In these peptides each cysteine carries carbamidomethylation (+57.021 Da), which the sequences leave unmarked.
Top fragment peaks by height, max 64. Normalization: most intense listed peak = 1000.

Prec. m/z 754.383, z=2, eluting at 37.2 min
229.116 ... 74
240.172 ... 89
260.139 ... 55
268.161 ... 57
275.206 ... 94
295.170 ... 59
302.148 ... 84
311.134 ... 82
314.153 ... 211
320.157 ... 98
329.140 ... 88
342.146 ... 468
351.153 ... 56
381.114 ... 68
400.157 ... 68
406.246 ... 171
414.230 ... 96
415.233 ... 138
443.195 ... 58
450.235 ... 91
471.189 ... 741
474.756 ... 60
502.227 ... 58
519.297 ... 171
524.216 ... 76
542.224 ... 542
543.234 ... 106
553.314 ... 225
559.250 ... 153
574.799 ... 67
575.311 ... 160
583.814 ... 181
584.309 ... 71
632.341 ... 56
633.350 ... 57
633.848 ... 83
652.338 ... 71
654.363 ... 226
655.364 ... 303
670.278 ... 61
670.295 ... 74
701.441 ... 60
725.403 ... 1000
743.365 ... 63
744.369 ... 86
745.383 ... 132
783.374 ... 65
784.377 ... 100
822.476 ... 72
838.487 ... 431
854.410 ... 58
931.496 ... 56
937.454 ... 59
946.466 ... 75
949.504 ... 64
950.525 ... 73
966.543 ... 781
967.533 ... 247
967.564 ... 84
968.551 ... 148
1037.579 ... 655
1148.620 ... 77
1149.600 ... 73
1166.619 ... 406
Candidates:
1) [Gln->pyro-Glu]-QMVEAQLATFMKK (prob. 0.99)
PTMs: cyclisation to pyroglutamate on the N-terminus; Chemical formula: C67H110N16O19S2; Explained intensity: 70%; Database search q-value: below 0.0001; Protein: Protein S100-A9 (S100a9, P31725); Protein positions: 40-52
Fragment assignments:
275.206 y2
406.246 y3
553.314 y4
654.363 y5
725.403 y6
838.487 y7
966.543 y8
1037.579 y9
519.297 y9++
1166.619 y10
583.814 y10++
633.350 y11++
342.146 b3
471.189 b4
542.224 b5
670.278 b6
783.374 b7
854.410 b8
949.504 y8-NH3
1148.620 y10-H2O
1149.600 y10-NH3
575.311 y10-NH3++
524.216 b5-H2O
937.454 b9-H2O
314.153 a3
443.195 a4
745.383 p-H2O++
229.116 int(VE)
633.848 y11++ iso1

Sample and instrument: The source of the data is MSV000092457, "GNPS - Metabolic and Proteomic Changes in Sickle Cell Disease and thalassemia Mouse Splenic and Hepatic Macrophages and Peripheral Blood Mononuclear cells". Sample from Mus musculus. Sample conditions: material: spleen macrophages; health: beta-thalassemia; genotype: Hbbth3/+ (heterozygous beta1/beta2 globin deletion). Proteolytic enzyme: trypsin. For these measurements the instrument was timsTOF Pro 2.